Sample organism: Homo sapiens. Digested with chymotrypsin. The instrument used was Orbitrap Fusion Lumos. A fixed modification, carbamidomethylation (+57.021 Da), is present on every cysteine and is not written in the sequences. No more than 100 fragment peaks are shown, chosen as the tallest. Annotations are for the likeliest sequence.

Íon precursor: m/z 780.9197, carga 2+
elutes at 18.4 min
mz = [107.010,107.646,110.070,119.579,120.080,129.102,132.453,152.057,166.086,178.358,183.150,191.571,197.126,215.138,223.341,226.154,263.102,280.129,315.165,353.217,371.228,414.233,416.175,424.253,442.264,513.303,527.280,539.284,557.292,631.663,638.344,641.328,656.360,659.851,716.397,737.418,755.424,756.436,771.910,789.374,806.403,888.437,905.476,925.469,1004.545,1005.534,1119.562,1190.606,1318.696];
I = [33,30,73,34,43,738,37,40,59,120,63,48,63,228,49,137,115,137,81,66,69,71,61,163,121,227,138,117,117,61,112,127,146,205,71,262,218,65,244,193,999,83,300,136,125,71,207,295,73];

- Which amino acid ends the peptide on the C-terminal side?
  It is phenylalanine (F).

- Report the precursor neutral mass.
  1559.825 Da, obtained as 2 × (m/z − 1.00728).

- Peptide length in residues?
  Number of residues: 14.

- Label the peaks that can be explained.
  y7	806.40
y8	905.48
y11	1190.61
b7-H2O	737.42
precursor-H2O++	771.91
a2	215.14
b7	755.42
y10	1119.56
y12++	659.85
y7-NH3	789.37
b4-H2O	424.25
b6	656.36
internal PKTAE	527.28
y2	280.13
internal PK	226.15
internal PKTAEN	641.33
y9	1004.55
b4	442.26
b5	557.29
b5-H2O	539.28
y2-NH3	263.10
b6-H2O	638.34
y8-NH3	888.44
internal KAD	315.17
y12	1318.70
y13++	716.40
internal KADV	414.23
b3	371.23
b3-H2O	353.22
internal VP	197.13
internal TAEN	416.18
y1	166.09
imm F	120.08

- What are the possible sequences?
  ELKADVVPKTAENF (confident, 99%)

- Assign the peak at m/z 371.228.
  The identity of the m/z 371.228 peak is b3: the first 3 residues (ELK), charge 1+.

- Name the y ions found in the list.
  y1, y2, y7, y8, y9, y10, y11, y12 and y13.